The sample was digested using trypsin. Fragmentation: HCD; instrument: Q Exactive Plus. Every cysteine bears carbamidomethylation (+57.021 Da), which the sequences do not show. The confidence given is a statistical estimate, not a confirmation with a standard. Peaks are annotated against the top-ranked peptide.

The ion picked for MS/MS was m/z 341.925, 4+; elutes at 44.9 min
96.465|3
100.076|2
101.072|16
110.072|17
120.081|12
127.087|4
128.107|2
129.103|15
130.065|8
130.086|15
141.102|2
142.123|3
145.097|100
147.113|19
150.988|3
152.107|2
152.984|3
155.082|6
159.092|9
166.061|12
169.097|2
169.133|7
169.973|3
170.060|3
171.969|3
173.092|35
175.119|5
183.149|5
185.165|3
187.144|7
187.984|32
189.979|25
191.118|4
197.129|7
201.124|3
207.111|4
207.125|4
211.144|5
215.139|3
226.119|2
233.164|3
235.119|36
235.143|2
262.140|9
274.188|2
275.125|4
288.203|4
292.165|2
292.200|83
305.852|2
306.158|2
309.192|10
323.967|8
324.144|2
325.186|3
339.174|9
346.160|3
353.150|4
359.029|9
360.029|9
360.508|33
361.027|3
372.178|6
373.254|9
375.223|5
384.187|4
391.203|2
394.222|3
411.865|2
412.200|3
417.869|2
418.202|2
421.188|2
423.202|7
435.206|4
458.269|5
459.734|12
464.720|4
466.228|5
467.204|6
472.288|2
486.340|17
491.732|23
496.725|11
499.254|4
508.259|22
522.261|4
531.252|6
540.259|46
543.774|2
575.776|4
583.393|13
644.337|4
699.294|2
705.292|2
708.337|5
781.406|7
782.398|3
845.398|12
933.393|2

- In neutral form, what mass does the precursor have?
  Applying (m/z − 1.00728) × 4 yields 1363.671 Da.

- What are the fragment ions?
  540.259  y8²⁺
360.508  y8³⁺
491.732  y7²⁺
508.259  y8-CH4SO²⁺
147.113  y1
110.072  immonium H
129.103  y1-H2O
130.086  y1-NH3
845.398  y6
459.734  y7-CH4SO²⁺
262.140  y2
159.092  immonium W
423.202  y6²⁺
197.129  b2-H2O
187.144  a2
531.252  y8-H2O²⁺
372.178  int(PHH)
708.337  y5
375.223  y3
522.261  y4
644.337  y5-CH4SO
575.776  y9²⁺
384.187  y9³⁺
215.139  b2
346.160  y5-NH3²⁺
418.202  y10³⁺+i
306.158  int(APH)
391.203  y6-CH4SO²⁺
417.869  y10³⁺
705.292  int(PHHWM[Oxidation])
543.774  y9-CH4SO²⁺

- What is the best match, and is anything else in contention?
  - LTAPHHWM[Oxidation]LDK (0.99)

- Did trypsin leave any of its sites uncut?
  Zero missed sites.

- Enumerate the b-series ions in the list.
  b2.

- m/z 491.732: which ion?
  The signal at m/z 491.732 corresponds to y7²⁺, namely the last 7 residues (HHWMLDK), charge 2+.